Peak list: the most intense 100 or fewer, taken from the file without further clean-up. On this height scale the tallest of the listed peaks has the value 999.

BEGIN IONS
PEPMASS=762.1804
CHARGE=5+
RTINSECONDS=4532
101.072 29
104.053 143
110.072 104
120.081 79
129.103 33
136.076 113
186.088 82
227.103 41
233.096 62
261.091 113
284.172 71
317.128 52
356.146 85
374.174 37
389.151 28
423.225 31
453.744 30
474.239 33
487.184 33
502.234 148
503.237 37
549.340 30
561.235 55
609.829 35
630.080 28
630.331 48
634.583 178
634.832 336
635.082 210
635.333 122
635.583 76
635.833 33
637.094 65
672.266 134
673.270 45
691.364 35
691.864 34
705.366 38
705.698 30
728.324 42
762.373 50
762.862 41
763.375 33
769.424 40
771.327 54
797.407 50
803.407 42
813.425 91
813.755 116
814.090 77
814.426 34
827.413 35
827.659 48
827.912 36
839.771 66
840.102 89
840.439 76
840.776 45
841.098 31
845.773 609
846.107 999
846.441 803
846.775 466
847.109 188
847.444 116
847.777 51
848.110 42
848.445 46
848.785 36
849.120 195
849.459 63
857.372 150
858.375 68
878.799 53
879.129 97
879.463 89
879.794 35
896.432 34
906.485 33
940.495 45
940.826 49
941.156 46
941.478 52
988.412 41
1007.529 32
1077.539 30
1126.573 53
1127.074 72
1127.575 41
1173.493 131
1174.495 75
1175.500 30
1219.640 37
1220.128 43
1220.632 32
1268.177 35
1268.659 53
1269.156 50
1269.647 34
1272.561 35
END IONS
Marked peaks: y2+ 284.172, y7+ 769.424, y8+ 906.485, y8++ 453.744, y9+ 1007.529, y22++ 1219.640, y22+++ 813.425, y23+++ 845.773, y24+++ 878.799, y26+++ 940.495, b2+ 261.091, b3+ 374.174, b5+ 502.234, b7+ 728.324, b8+ 857.372, b9+ 988.412, b11+ 1173.493, b12+ 1272.561, y1-H2O+ 129.103, a2+ 233.096, a5+ 474.239, GQ internal 186.088, PE internal 227.103, MGQ internal 317.128, PEE internal 356.146, PPLD internal 423.225, PEEM internal 487.184, PEEMGQ internal 672.266, Q immonium 101.072, M immonium 104.053, H immonium 110.072, F immonium 120.081, Y immonium 136.076, b5+ M+1 503.237, PEEMGQ internal M+1 673.270, y22+++ M+1 813.755, y22+++ M+2 814.090, y22+++ M+3 814.426, y23+++ M+1 846.107, y23+++ M+2 846.441, y23+++ M+3 846.775, b8+ M+1 858.375, y24+++ M+1 879.129, y24+++ M+2 879.463, y24+++ M+3 879.794, y26+++ M+1 940.826, y26+++ M+2 941.156, b11+ M+1 1174.495, b11+ M+2 1175.500
Top hit: MELGAPEEMGQVPPLDSRPSSPALYFTHDASLVHK
Match probability: 99%
Chemical formula: C168H260N44O53S2
Calculated monoisotopic mass: 3805.8444 Da
From protein: TSC22 domain family protein 4 (TSC22D4, Q9Y3Q8)
Order taken from the database: M1-E2, G4-A5, P6-E7, G10-Q11, P14-F26, D29-V33, H34-K35

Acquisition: Source organism: Homo sapiens. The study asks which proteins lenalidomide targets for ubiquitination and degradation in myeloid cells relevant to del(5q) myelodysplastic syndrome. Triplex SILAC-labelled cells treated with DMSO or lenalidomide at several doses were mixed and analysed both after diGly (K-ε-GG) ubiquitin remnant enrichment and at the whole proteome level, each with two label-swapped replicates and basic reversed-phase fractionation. Sample conditions: extract: whole proteome; method: triplex SILAC (light/medium/heavy), basic reversed-phase fractionation, Q Exactive; silac mix: light DMSO, medium lenalidomide 1 uM, heavy lenalidomide 10 uM; fraction: 12. Digestion of the proteins employed trypsin. Fragmentation | HCD.